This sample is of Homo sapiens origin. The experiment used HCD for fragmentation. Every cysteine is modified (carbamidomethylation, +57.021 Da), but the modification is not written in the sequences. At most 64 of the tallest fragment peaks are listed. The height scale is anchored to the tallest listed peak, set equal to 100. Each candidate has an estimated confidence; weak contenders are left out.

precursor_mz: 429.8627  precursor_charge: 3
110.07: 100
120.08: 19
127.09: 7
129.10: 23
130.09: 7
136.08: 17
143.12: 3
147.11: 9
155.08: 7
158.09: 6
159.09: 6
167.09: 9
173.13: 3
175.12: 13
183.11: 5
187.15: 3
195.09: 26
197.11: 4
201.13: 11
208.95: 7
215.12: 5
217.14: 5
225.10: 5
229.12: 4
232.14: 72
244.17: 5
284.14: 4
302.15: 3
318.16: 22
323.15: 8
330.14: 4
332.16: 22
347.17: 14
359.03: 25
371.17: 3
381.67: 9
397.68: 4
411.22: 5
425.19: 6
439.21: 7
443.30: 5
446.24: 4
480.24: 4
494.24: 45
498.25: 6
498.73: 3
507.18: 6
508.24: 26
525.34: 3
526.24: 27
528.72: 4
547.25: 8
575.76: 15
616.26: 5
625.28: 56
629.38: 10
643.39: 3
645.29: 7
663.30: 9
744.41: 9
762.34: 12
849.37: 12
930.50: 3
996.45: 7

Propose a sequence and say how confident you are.
1) HGPFSHMFDGR	99%

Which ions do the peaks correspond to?
110.07 -> Imm-H, 120.08 -> Imm-F, 127.09 -> internal-GP-CO, 155.08 -> internal-GP, 158.09 -> y1-NH3, 167.09 -> a2, 175.12 -> y1, 195.09 -> b2, 197.11 -> internal-SH-CO, 215.12 -> y2-NH3, 225.10 -> internal-SH, 232.14 -> y2, 302.15 -> internal-GPF, 323.15 -> b6-H2O^2, 330.14 -> y3-NH3, 332.16 -> b6^2, 347.17 -> y3, 381.67 -> y6^2, 397.68 -> b7^2, 411.22 -> a4, 425.19 -> y7^2, 439.21 -> b4, 494.24 -> y4, 498.25 -> a5, 498.73 -> y8^2, 508.24 -> b5-H2O, 526.24 -> b5, 528.72 -> b9^2, 547.25 -> y9^2, 575.76 -> y10^2, 625.28 -> y5, 645.29 -> b6-H2O, 663.30 -> b6, 762.34 -> y6, 849.37 -> y7, 996.45 -> y8

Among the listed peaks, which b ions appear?
b2, b4, b5, b6, b7 and b9.

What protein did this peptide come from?
Deoxynucleoside triphosphate triphosphohydrolase SAMHD1 (SAMHD1, Q9Y3Z3), residues 210 to 220.

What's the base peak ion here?
m/z 110.07 corresponds to Imm-H, i.e. the immonium ion of histidine.

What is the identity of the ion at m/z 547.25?
The ion y9^2 accounts for m/z 547.25: the last 9 residues (PFSHMFDGR), charge 2+.